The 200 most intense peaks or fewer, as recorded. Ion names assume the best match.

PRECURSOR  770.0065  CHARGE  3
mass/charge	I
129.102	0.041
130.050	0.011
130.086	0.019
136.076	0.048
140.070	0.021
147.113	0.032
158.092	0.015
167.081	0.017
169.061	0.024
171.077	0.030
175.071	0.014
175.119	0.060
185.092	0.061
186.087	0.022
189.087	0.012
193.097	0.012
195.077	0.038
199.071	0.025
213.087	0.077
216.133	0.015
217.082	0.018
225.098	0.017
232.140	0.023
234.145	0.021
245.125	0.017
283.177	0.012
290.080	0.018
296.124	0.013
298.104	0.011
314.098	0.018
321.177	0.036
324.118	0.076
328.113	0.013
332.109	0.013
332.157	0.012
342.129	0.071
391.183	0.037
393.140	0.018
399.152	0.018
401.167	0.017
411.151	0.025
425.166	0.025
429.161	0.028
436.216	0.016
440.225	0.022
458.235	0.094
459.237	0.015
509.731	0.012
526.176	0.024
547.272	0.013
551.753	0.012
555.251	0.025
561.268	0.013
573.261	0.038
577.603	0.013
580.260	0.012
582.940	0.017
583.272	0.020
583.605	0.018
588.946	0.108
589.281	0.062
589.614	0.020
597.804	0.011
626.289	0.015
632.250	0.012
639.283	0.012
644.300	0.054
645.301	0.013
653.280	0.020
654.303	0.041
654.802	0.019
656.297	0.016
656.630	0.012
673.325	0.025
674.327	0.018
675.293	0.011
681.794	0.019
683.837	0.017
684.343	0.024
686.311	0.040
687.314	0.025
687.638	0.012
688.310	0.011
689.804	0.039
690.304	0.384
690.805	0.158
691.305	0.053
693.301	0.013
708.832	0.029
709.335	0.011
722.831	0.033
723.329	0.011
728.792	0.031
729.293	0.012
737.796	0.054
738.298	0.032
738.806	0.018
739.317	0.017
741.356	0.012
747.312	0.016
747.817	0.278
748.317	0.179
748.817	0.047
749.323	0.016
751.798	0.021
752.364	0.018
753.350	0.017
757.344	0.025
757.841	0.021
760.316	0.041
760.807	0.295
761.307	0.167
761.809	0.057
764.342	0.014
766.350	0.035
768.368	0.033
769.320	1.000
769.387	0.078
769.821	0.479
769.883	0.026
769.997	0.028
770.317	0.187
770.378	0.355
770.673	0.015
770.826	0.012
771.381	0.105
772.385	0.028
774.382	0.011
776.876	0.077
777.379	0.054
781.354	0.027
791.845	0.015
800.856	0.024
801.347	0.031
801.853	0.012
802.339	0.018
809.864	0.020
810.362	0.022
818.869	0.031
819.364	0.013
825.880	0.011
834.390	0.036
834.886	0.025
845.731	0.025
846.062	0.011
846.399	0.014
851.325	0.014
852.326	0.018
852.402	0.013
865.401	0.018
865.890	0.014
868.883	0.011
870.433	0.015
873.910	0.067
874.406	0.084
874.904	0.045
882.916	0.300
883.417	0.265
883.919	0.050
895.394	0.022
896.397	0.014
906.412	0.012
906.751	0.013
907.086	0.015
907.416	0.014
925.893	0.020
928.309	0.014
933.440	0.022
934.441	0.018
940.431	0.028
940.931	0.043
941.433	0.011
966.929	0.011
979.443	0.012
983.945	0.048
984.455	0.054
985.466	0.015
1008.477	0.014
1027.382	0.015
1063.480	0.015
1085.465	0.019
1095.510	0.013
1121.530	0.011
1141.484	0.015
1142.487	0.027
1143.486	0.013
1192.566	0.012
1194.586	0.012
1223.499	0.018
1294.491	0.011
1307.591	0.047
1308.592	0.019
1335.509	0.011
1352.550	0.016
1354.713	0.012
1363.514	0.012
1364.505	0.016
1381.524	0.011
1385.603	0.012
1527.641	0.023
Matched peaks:
147.113 → y1 +K
234.145 → y2 +S
321.177 → y3 +S
458.235 → y4 +H
573.261 → y5 +D
644.300 → y6 +A
781.354 → y7 +H
391.183 → y7++
895.394 → y8 +N
1008.477 → y9 +L
683.837 → y12++ +RTT
741.356 → y13++ +D
776.876 → y14++ +A
834.390 → y15++ +D
882.916 → y16++ +P
940.431 → y17++ +D
983.945 → y18++ +S
656.297 → y18+++
213.087 → b2 +[-17.0265]-QT
342.129 → b3 +E
429.161 → b4 +S
925.893 → b17++
129.102 → y1-H2O
130.086 → y1-NH3
216.133 → y2-H2O
440.225 → y4-H2O
555.251 → y5-H2O
626.289 → y6-H2O
1192.566 → y11-H2O
768.368 → y14-NH3++
825.880 → y15-NH3++
873.910 → y16-H2O++
874.406 → y16-NH3++
195.077 → b2-H2O
324.118 → b3-H2O
411.151 → b4-H2O
526.176 → b5-H2O
185.092 → a2
401.167 → a4
314.098 → int(ESD-H2O)
328.113 → int(DPD)
332.109 → int(ESD)
399.152 → int(DPDA)
459.237 → y4 isotope
645.301 → y6 isotope
656.630 → y18+++ isotope
684.343 → y12++ isotope
777.379 → y14++ isotope
834.886 → y15++ isotope
874.904 → y16-NH3++ isotope
883.417 → y16++ isotope
883.919 → y16++ 2nd isotope
896.397 → y8 isotope
940.931 → y17++ isotope
941.433 → y17++ 2nd isotope
984.455 → y18++ isotope
Possible peptides:
1) [-17.0265]-QTESDPDADRTTLNHADHSSK	0.99
Modified residues: cyclisation to pyroglutamate on the N-terminus; Calculated monoisotopic mass: 2307.0000 Da; Precursor error: -1.0 ppm; Explained intensity: 27%; Source protein: EH domain-binding protein 1 (EHBP1, Q8NDI1); Taxon: Homo sapiens; Measured neutral mass: 2306.998 Da

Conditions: The sample derives from Homo sapiens. Experimental condition: clinical group: histologically normal; time: fetal; material: testis; extract: basic reversed-phase peptide fractionation; method: basic reversed-phase fractionation, LTQ Orbitrap Elite; fraction: 01. Digestion was done with trypsin. Peptide fragmentation: HCD.